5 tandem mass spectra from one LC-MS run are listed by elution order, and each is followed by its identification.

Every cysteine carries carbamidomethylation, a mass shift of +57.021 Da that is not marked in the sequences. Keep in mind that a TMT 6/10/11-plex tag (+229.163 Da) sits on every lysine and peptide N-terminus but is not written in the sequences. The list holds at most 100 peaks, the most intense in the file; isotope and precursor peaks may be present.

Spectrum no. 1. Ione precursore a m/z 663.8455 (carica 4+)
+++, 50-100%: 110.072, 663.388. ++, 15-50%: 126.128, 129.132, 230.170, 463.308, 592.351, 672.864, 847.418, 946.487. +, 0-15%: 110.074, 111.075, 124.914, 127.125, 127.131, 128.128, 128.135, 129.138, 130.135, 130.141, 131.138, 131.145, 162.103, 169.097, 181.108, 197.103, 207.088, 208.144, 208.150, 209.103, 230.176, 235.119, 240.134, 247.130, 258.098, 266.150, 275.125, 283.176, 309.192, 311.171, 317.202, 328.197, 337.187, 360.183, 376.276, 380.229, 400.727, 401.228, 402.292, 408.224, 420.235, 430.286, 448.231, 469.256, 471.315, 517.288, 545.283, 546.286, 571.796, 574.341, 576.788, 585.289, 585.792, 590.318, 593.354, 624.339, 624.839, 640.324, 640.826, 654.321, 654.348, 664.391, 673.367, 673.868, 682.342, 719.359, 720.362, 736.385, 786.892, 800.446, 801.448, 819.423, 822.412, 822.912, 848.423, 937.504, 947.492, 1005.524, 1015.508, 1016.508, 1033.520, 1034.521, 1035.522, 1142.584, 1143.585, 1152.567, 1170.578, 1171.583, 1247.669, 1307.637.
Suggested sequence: SLCEQVSHHPPAAAHHAESK at M+1
Chance of being right: 99%
Next best: none
Chemical formula: C108[13C]8H181N33[15N]2O34S
Share of listed intensity explained: 80%
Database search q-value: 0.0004
Ion assignments: {"376.276": "y1 +K", "463.308": "y2 +S", "592.351": "y3 +E", "800.446": "y5 +HA", "400.727": "y5^2", "937.504": "y6 +H", "469.256": "y6^2", "1247.669": "y10", "624.339": "y10^2", "672.864": "y11^2 +P", "317.202": "b1 +S", "430.286": "b2 +L", "590.318": "b3 +C", "719.359": "b4 +E", "847.418": "b5 +Q", "946.487": "b6 +V", "1033.520": "b7 +S", "1170.578": "b8 +H", "1307.637": "b9 +H", "654.321": "b9^2", "786.892": "b12^2 +PPA", "822.412": "b13^2 +A", "574.341": "y3-18", "1015.508": "b7-18", "1152.567": "b8-18", "576.788": "b8-18^2", "402.292": "a2", "819.423": "a5", "1005.524": "a7", "1142.584": "a8", "169.097": "int PA", "181.108": "int AH-28", "209.103": "int AH", "235.119": "int HP", "240.134": "int PAA", "247.130": "int HH-28", "266.150": "int PPA", "275.125": "int HH", "311.171": "int PAAA", "337.187": "int PPAA", "408.224": "int PPAAA", "448.231": "int PAAAH", "545.283": "int PPAAAH", "585.289": "int PAAAHH", "110.072": "Imm-H", "230.170": "intact tag", "126.128": "reporter", "127.125": "reporter", "127.131": "reporter", "128.128": "reporter", "128.135": "reporter", "129.132": "reporter", "129.138": "reporter", "130.135": "reporter", "130.141": "reporter", "131.138": "reporter", "131.145": "reporter", "111.075": "Imm-H isotope", "401.228": "y5^2 isotope", "546.286": "int PPAAAH isotope", "593.354": "y3 isotope", "624.839": "y10^2 isotope", "673.367": "y11^2 isotope", "673.868": "y11^2 2nd isotope", "720.362": "b4 isotope", "801.448": "y5 isotope", "822.912": "b13^2 isotope", "848.423": "b5 isotope", "947.492": "b6 isotope", "1016.508": "b7-18 isotope", "1034.521": "b7 isotope", "1035.522": "b7 2nd isotope", "1143.585": "a8 isotope", "1171.583": "b8 isotope"}

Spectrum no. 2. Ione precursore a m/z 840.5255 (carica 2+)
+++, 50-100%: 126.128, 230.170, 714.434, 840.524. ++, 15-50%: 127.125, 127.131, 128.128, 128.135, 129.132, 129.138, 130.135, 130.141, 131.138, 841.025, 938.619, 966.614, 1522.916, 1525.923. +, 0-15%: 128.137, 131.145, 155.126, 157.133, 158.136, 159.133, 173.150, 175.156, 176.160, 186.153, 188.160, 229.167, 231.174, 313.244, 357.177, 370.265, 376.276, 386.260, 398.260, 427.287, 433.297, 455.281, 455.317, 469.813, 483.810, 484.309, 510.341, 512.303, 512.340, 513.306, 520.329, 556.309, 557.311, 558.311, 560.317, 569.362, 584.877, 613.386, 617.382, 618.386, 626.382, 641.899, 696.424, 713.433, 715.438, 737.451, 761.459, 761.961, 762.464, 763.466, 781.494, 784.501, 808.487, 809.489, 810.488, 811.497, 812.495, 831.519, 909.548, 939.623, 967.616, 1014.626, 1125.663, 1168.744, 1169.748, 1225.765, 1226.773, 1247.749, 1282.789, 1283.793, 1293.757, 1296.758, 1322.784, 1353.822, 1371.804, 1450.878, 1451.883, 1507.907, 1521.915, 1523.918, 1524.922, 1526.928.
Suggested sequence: PAGGPKPPSGK
Chance of being right: 99%
Next best: none
Chemical formula: C68[13C]12H133N16[15N]3O19
Precursor mass error: +1.5 ppm
Share of listed intensity explained: 80%
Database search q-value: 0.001
Ion assignments: {"376.276": "y1 +K", "433.297": "y2 +G", "520.329": "y3 +S", "617.382": "y4 +P", "714.434": "y5 +P", "1168.744": "y7 +PK", "584.877": "y7^2", "1225.765": "y8 +G", "613.386": "y8^2", "1282.789": "y9 +G", "641.899": "y9^2", "1353.822": "y10 +A", "398.260": "b2 +PA", "455.281": "b3 +G", "512.303": "b4 +G", "966.614": "b6 +PK", "483.810": "b6^2", "1247.749": "b9 +PPS", "696.424": "y5-18", "370.265": "a2", "427.287": "a3", "484.309": "a4", "938.619": "a6", "831.519": "parent-18^2", "840.524": "parent^2", "455.317": "int PK", "512.340": "int GPK", "569.362": "int GGPK", "230.170": "intact tag", "126.128": "reporter", "127.125": "reporter", "127.131": "reporter", "128.128": "reporter", "128.135": "reporter", "128.137": "reporter", "129.132": "reporter", "129.138": "reporter", "130.135": "reporter", "130.141": "reporter", "131.138": "reporter", "131.145": "reporter", "231.174": "intact tag isotope", "513.306": "b4 isotope", "618.386": "y4 isotope", "715.438": "y5 isotope", "841.025": "parent^2 isotope", "939.623": "a6 isotope", "967.616": "b6 isotope", "1169.748": "y7 isotope", "1226.773": "y8 isotope", "1283.793": "y9 isotope"}

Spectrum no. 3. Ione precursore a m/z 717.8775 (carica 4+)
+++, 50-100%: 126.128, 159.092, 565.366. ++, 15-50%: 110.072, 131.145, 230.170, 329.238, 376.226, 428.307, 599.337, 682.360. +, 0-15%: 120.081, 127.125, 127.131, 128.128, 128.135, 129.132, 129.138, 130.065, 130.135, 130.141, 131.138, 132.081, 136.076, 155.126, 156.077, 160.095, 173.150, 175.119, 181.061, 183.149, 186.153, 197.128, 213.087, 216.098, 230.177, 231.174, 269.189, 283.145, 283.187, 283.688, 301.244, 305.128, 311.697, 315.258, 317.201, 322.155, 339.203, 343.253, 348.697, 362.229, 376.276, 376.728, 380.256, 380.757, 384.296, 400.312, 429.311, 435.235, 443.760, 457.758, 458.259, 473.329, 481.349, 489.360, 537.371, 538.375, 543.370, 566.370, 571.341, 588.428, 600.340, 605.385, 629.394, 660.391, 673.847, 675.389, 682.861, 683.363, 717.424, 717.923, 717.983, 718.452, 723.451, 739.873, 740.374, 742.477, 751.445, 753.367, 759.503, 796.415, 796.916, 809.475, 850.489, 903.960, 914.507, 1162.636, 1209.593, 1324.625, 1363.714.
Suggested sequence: VVHWYFSQLDSNSSNDINKR at M+1
Chance of being right: 99%
Next best: none
Chemical formula: C122[13C]8H197N33[15N]2O38
Share of listed intensity explained: 77%
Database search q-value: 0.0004
Ion assignments: {"175.119": "y1 +R", "759.503": "y4 +INK", "380.256": "y4^2", "1162.636": "y8", "1363.714": "y10 +SN", "682.360": "y10^2", "739.873": "y11^2 +D", "903.960": "y14^2 +SQL", "329.238": "b1 +V", "428.307": "b2 +V", "565.366": "b3 +H", "283.187": "b3^2", "751.445": "b4 +W", "376.226": "b4^2", "914.507": "b5 +Y", "457.758": "b5^2", "796.415": "b11^2", "629.394": "y3-17", "742.477": "y4-17", "673.847": "y10-17^2", "301.244": "a1", "400.312": "a2", "537.371": "a3", "723.451": "a4", "216.098": "int SQ", "110.072": "Imm-H", "120.081": "Imm-F", "136.076": "Imm-Y", "159.092": "Imm-W", "230.170": "intact tag", "126.128": "reporter", "127.125": "reporter", "127.131": "reporter", "128.128": "reporter", "128.135": "reporter", "129.132": "reporter", "129.138": "reporter", "130.135": "reporter", "130.141": "reporter", "131.138": "reporter", "131.145": "reporter", "160.095": "Imm-W isotope", "231.174": "intact tag isotope", "283.688": "b3^2 isotope", "376.728": "b4^2 isotope", "380.757": "y4^2 isotope", "429.311": "b2 isotope", "458.259": "b5^2 isotope", "538.375": "a3 isotope", "566.370": "b3 isotope", "682.861": "y10^2 isotope", "683.363": "y10^2 2nd isotope", "740.374": "y11^2 isotope", "796.916": "b11^2 isotope"}

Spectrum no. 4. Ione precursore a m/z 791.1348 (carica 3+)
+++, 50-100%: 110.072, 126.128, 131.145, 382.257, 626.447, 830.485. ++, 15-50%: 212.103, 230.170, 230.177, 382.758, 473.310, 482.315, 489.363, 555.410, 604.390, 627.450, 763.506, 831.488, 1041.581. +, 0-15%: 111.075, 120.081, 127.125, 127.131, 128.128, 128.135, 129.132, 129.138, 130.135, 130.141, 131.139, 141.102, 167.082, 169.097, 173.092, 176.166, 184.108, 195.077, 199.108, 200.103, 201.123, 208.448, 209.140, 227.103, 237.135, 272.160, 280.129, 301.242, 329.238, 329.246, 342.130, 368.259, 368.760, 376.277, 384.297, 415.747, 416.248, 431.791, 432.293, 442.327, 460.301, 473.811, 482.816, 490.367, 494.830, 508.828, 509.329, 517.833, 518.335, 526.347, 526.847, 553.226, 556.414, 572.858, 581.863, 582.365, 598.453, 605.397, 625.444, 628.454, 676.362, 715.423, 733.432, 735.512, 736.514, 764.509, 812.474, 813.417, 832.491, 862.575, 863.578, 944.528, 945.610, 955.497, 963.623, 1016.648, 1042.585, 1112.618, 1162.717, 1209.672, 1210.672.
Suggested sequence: VILAHVTAQPAPNPEDLK
Chance of being right: 99%
Next best: none
Chemical formula: C102[13C]8H181N25[15N]2O30
Precursor mass error: +6.3 ppm
Share of listed intensity explained: 92%
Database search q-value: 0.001
Ion assignments: {"376.277": "y1 +K", "489.363": "y2 +L", "604.390": "y3 +D", "733.432": "y4 +E", "830.485": "y5 +P", "415.747": "y5^2", "944.528": "y6 +N", "1041.581": "y7 +P", "1112.618": "y8 +A", "1209.672": "y9 +P", "329.238": "b1 +V", "442.327": "b2 +I", "555.410": "b3 +L", "626.447": "b4 +A", "763.506": "b5 +H", "382.257": "b5^2", "862.575": "b6 +V", "431.791": "b6^2", "963.623": "b7 +T", "482.315": "b7^2", "517.833": "b8^2 +A", "1162.717": "b9 +Q", "581.863": "b9^2", "715.423": "y4-18", "812.474": "y5-18", "945.610": "b7-18", "473.310": "b7-18^2", "1016.648": "b8-18", "508.828": "b8-18^2", "572.858": "b9-18^2", "301.242": "a1", "598.453": "a4", "735.512": "a5", "141.102": "int PA-28", "169.097": "int PA", "173.092": "int TA", "184.108": "int PN-28", "199.108": "int PE-28", "200.103": "int AQ", "201.123": "int VT", "209.140": "int HV-28", "212.103": "int PN", "227.103": "int PE", "237.135": "int HV", "272.160": "int VTA", "342.130": "int PED", "553.226": "int PNPED", "110.072": "Imm-H", "230.170": "intact tag", "126.128": "reporter", "127.125": "reporter", "127.131": "reporter", "128.128": "reporter", "128.135": "reporter", "129.132": "reporter", "129.138": "reporter", "130.135": "reporter", "130.141": "reporter", "131.139": "reporter", "131.145": "reporter", "111.075": "Imm-H isotope", "382.758": "b5^2 isotope", "416.248": "y5^2 isotope", "432.293": "b6^2 isotope", "473.811": "b7-18^2 isotope", "482.816": "b7^2 isotope", "490.367": "y2 isotope", "509.329": "b8-18^2 isotope", "518.335": "b8^2 isotope", "556.414": "b3 isotope", "582.365": "b9^2 isotope", "605.397": "y3 isotope", "627.450": "b4 isotope", "628.454": "b4 2nd isotope", "736.514": "a5 isotope", "764.509": "b5 isotope", "831.488": "y5 isotope", "832.491": "y5 2nd isotope", "863.578": "b6 isotope", "1042.585": "y7 isotope", "1210.672": "y9 isotope"}

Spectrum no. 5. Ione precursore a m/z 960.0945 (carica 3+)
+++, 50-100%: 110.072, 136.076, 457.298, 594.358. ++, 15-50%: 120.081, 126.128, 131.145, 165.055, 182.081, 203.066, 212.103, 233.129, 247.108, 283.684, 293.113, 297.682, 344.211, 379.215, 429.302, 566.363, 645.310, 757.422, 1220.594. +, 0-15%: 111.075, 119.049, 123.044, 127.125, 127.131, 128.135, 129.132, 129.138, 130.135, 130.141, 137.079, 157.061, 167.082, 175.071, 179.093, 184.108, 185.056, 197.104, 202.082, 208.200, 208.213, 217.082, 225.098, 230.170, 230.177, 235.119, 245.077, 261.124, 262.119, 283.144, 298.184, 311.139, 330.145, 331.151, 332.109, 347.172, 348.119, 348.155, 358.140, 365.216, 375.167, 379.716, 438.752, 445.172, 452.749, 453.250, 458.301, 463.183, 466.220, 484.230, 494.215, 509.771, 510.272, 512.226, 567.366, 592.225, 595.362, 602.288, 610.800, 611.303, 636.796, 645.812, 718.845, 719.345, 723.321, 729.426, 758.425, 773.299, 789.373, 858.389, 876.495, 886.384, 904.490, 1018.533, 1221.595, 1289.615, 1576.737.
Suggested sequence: NLHYFNSDS(-h2o)FASHPNYPYSDEY
Chance of being right: 90%
Next best: none
Chemical formula: C130[13C]4H173N30[15N]O41
Precursor mass error: +3.7 ppm
Share of listed intensity explained: 87%
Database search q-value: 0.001
Ion assignments: {"182.081": "y1 +Y", "773.299": "y6", "344.211": "b1 +N", "457.298": "b2 +L", "594.358": "b3 +H", "297.682": "b3^2", "757.422": "b4 +Y", "379.215": "b4^2", "904.490": "b5 +F", "452.749": "b5^2", "1018.533": "b6 +N", "509.771": "b6^2", "1220.594": "b8 +SD", "610.800": "b8^2", "1289.615": "b9 +S(-h2o)", "645.310": "b9^2", "718.845": "b10^2 +F", "293.113": "y2-18", "602.288": "b8-17^2", "636.796": "b9-17^2", "1576.737": "b12-18", "789.373": "b12-17^2", "429.302": "a2", "566.363": "a3", "729.426": "a4", "876.495": "a5", "157.061": "int DS(-h2o)-28", "175.071": "int SD-28", "184.108": "int PN-28", "185.056": "int DS(-h2o)", "197.104": "int SH-28", "202.082": "int NS", "203.066": "int SD", "212.103": "int PN", "217.082": "int DE-28", "225.098": "int SH", "233.129": "int YP-28", "235.119": "int HP", "245.077": "int DE", "261.124": "int YP", "262.119": "int FN", "283.144": "int YF-28", "311.139": "int YF", "330.145": "int PYS-18", "332.109": "int SDE", "348.155": "int PYS", "375.167": "int PNY", "463.183": "int PYSD", "512.226": "int HPNY", "592.225": "int PYSDE", "110.072": "Imm-H", "120.081": "Imm-F", "136.076": "Imm-Y", "230.170": "intact tag", "126.128": "reporter", "127.125": "reporter", "127.131": "reporter", "128.135": "reporter", "129.132": "reporter", "129.138": "reporter", "130.135": "reporter", "130.141": "reporter", "131.145": "reporter", "111.075": "Imm-H isotope", "137.079": "Imm-Y isotope", "298.184": "b3^2 isotope", "379.716": "b4^2 isotope", "453.250": "b5^2 isotope", "458.301": "b2 isotope", "510.272": "b6^2 isotope", "567.366": "a3 isotope", "595.362": "b3 isotope", "611.303": "b8^2 isotope", "645.812": "b9^2 isotope", "719.345": "b10^2 isotope", "758.425": "b4 isotope", "1221.595": "b8 isotope"}

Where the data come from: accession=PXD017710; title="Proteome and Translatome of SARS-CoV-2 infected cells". The specimen is from Homo sapiens. Digestion enzyme: trypsin. Peptides were fragmented with HCD and the spectra were recorded on Q Exactive HF.